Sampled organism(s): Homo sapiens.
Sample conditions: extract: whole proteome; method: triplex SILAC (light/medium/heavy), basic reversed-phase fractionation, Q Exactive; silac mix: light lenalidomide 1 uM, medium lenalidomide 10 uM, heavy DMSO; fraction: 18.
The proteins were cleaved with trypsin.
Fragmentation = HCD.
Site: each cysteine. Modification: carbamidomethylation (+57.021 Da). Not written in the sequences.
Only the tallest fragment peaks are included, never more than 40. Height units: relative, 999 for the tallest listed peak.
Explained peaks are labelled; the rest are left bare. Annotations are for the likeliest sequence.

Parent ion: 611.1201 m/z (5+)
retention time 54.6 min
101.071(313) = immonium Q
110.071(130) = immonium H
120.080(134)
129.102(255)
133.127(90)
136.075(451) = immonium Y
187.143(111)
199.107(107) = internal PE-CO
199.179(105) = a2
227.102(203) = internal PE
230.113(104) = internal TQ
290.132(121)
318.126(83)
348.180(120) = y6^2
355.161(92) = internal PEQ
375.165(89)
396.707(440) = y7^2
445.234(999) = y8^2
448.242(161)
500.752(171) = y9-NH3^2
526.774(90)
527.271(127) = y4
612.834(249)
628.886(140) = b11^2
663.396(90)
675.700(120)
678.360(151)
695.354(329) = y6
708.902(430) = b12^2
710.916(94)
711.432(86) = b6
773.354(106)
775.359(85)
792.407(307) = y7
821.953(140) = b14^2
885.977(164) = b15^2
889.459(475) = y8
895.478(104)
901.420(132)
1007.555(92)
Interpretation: LLKEVQPLHVVCPEQYTQPPPAQSHR
Match confidence: 90%
Mods: only the fixed ones
Calculated monoisotopic mass: 3050.5760 Da
Precursor mass error: -3.9 ppm
Bonds covered: 9 of 25
From protein: Integrator complex subunit 9 (INTS9, Q9NV88)
Protein positions: 460-485
Organism: Homo sapiens
Precursor neutral mass: 3050.564 Da
Residues whose order the peaks leave open: L1-Q6, P7-V11, P13-E14, Y16-Q18, P21-A22, Q23-R26